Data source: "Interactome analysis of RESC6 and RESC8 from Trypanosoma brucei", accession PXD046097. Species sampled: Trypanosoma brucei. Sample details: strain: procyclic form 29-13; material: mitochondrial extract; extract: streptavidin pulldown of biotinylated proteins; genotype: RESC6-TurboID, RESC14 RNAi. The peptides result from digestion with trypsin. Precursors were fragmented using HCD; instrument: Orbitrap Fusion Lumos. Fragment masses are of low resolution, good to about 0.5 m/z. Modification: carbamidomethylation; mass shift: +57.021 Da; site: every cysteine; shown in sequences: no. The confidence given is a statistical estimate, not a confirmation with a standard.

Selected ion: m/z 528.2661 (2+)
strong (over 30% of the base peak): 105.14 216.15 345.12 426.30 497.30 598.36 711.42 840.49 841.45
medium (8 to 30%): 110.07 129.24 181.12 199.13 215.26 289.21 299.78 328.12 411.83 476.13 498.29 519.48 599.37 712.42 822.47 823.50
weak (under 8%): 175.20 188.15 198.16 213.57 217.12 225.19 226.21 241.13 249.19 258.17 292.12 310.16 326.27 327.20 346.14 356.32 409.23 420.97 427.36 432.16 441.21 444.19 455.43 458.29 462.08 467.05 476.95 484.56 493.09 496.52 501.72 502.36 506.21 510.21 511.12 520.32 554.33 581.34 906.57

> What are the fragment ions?
175.20 [y(1)]; 289.21 [y(3)]; 426.30 [y(4)]; 497.30 [y(5)]; 249.19 [y(5)^2+]; 598.36 [y(6)]; 299.78 [y(6)^2+]; 711.42 [y(7)]; 356.32 [y(7)^2+]; 840.49 [y(8)]; 216.15 [b(2)]; 345.12 [b(3)]; 458.29 [b(4)]; 409.23 [y(4)-NH3]; 581.34 [y(6)-NH3]; 822.47 [y(8)-H2O]; 823.50 [y(8)-NH3]; 411.83 [y(8)-H2O^2+]; 198.16 [b(2)-H2O]; 199.13 [b(2)-NH3]; 327.20 [b(3)-H2O]; 328.12 [b(3)-NH3]; 441.21 [b(4)-NH3]; 188.15 [a(2)]; 519.48 [precursor-H2O^2+]; 110.07 [H immonium]; 427.36 [y(4) isotope]; 498.29 [y(5) isotope]; 599.37 [y(6) isotope]; 712.42 [y(7) isotope]; 841.45 [y(8) isotope]

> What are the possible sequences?
SQEITAHGGR (99%)

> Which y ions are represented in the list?
y1, y3, y4, y5, y6, y7 and y8.

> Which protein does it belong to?
Flagellum targeting protein kharon1 (Tb10.6k15.1500, Q38A80), residues 387 to 396.

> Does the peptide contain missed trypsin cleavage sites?
Missed sites: 0.

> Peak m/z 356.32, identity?
m/z 356.32 is labelled y(7)^2+, which refers to the last 7 residues (ITAHGGR), charge 2+.